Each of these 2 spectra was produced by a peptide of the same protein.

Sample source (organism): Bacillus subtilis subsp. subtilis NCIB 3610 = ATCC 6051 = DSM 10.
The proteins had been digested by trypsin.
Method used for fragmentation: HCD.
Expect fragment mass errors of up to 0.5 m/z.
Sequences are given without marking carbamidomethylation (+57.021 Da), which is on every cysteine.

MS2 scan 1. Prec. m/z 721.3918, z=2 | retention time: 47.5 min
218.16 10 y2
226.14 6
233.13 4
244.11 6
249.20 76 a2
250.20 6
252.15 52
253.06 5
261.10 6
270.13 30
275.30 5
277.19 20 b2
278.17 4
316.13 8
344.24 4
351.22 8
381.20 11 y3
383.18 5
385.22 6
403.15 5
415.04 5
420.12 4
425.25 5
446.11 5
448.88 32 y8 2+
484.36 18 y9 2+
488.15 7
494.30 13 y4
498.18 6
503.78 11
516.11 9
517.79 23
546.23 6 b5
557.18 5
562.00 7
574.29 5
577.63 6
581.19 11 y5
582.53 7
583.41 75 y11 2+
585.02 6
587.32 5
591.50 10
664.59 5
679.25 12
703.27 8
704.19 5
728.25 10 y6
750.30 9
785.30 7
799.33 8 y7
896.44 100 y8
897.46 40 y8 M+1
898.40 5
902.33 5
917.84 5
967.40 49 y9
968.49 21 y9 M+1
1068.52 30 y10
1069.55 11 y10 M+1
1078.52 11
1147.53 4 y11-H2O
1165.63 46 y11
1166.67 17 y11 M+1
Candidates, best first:
#1 LYPTAPAFSLYAK (99%)

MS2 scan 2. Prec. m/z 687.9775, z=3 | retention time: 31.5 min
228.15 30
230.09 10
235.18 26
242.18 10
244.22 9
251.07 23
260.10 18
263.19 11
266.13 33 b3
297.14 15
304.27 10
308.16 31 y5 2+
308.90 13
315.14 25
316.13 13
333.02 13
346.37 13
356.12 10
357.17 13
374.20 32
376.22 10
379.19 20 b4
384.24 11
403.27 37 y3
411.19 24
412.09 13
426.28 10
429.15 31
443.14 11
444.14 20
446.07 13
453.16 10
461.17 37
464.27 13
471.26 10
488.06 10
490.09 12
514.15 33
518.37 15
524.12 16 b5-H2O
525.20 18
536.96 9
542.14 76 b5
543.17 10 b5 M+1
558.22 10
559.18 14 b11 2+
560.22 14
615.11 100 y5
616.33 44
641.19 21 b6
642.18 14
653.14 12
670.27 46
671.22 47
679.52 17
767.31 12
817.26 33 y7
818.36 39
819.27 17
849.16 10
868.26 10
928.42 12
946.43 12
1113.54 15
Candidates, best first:
#1 GAHIYVCGDGSQMAPDVER (99%)

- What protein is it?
  Bifunctional cytochrome P450/NADPH--P450 reductase 2 (cypB, O08336).

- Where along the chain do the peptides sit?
  LYPTAPAFSLYAK (327-339), GAHIYVCGDGSQMAPDVER (998-1016).

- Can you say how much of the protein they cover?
  covered=32; length=1054 residues; coverage=3%